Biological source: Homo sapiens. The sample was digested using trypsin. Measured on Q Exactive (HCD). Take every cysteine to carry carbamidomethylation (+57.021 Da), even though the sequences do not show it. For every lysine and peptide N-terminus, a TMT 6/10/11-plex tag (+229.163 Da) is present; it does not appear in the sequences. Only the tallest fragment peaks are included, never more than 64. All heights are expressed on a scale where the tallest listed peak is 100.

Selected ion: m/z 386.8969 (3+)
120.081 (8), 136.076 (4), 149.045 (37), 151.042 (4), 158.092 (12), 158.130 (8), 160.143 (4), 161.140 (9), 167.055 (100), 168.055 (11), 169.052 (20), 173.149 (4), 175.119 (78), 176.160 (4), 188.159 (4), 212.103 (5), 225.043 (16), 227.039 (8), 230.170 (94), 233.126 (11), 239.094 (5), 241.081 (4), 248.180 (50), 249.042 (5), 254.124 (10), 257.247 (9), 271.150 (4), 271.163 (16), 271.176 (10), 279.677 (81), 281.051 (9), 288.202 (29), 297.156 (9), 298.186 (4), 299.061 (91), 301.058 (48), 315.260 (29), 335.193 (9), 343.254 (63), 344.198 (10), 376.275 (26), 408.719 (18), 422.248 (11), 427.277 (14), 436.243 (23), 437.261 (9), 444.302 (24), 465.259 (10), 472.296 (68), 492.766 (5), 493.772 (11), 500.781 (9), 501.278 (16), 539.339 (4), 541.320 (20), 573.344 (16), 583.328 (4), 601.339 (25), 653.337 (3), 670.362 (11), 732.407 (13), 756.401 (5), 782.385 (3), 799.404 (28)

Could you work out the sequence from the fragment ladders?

The precursor m/z of 386.8969 at charge 3+ translates to a neutral mass of 1157.669 Da.

y series, read from the C-terminus, starting from water plus a proton (19.018):
y1 175.119: +156.101 = R
y2 288.202: +113.083 = L/I
y3 444.302: +156.100 = R
Delta mass, final y ion to intact peptide (MH+): 714.37 = residues left unassigned

b series (read from the N-terminus; start 1.007, a proton):
b1 343.254: +342.247 = L/I with the terminal +229.16
b2 472.296: +129.042 = E
b3 601.339: +129.043 = E

Joining the ladders at b 601.339 and y 444.302: 114.04 = N

Assigned peptide LEENRLR, theoretical mass 1157.672 Da. Caveat: nothing in these steps tells L from I.

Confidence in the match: 99%
Interpreted peaks: y_1 at 175.12, y_2 at 288.20, y_3 at 444.30, y_4^2+ at 279.68, y_5^2+ at 344.20, y_6^2+ at 408.72, b_1 at 343.25, b_2 at 472.30, b_3 at 601.34, b_5^2+ at 436.24, y_1-NH3 at 158.09, y_2-NH3 at 271.18, y_3-NH3 at 427.28, y_4-NH3 at 541.32, y_4-NH3^2+ at 271.16, y_5-NH3 at 670.36, y_5-H2O^2+ at 335.19, y_6-NH3 at 799.40, b_3-H2O at 583.33, a_1 at 315.26, a_3 at 573.34, internal NR at 271.15, cleaved tag at 230.17